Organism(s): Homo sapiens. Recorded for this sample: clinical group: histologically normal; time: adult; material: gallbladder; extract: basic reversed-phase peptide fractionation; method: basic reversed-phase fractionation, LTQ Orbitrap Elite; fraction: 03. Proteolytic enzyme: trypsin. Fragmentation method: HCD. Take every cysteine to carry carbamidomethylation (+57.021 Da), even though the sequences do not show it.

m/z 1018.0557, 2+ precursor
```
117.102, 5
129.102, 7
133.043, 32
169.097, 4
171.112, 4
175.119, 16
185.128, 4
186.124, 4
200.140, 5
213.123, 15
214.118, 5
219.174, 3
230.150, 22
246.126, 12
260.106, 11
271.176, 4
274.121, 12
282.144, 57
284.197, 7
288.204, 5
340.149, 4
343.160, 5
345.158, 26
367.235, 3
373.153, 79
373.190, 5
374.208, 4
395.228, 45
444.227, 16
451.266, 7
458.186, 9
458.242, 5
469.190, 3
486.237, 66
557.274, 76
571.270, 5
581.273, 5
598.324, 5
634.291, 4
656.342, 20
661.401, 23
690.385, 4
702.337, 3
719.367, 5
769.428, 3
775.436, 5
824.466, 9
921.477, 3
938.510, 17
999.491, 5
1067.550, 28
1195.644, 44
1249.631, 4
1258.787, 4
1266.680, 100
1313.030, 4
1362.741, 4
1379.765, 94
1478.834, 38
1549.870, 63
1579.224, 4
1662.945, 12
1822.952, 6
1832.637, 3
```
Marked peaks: 175.119 y1 +R | 288.204 y2 +I | 451.266 y3 +Y | 661.401 y5 +PL | 824.466 y6 +Y | 938.510 y7 +N | 1067.550 y8 +E | 1195.644 y9 +K | 598.324 y9²⁺ | 1266.680 y10 +A | 1379.765 y11 +I | 690.385 y11²⁺ | 1478.834 y12 +V | 1549.870 y13 +A | 775.436 y13²⁺ | 1662.945 y14 +I | 213.123 b2 +[+42.0106]-AV | 373.153 b3 +C | 486.237 b4 +I | 557.274 b5 +A | 656.342 b6 +V | 769.428 b7 +I | 271.176 y2-NH3 | 921.477 y7-NH3 | 1362.741 y11-NH3 | 185.128 a2 | 345.158 a3 | 458.242 a4 | 171.112 int AV | 200.140 int AK | 246.126 int CI-CO | 260.106 int VC | 274.121 int CI | 284.197 int IAV | 373.190 int VCI | 374.208 int YPL | 444.227 int VCIA | 133.043 C(cam) immonium
Peptide candidates: {"[+42.0106]-AVCIAVIAKENYPLYIR": "99%"}
Mods: acetylation on the N-terminus
Monoisotopic mass: 2034.0972 Da
Error: -0.2 ppm
Taxon: Homo sapiens
Measured neutral mass: 2034.097 Da
Order taken from the database: A1-V2, P13-L14